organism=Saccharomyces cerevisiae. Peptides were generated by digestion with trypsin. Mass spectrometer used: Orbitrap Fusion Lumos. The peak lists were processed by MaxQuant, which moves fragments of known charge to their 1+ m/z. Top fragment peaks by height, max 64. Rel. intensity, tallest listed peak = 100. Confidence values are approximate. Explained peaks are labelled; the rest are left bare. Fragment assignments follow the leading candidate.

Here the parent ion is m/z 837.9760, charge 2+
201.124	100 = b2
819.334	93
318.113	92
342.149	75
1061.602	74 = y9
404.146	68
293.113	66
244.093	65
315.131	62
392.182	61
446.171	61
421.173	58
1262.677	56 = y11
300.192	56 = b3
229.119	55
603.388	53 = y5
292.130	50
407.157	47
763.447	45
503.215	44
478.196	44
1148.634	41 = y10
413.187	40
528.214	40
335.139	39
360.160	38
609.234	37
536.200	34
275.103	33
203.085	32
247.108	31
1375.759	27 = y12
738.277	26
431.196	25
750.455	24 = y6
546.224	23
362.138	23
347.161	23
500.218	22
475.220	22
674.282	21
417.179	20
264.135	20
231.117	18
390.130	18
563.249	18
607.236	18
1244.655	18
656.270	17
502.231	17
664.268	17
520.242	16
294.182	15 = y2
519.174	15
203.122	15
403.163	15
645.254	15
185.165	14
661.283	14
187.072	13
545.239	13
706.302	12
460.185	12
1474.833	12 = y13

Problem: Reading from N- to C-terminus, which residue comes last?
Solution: Lysine (K)

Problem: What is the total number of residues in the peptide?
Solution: It has 15 residues.

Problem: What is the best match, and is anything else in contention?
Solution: TVVINSPDVFPVIFK
Estimated confidence: 0.99
Close rivals: none in contention

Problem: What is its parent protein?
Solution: Nucleoporin NUP133 (NUP133, P36161), residues 633 to 647.

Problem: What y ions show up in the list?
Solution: y2, y5, y6, y9, y10, y11, y12 and y13.

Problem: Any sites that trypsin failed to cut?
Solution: Missed sites: 0.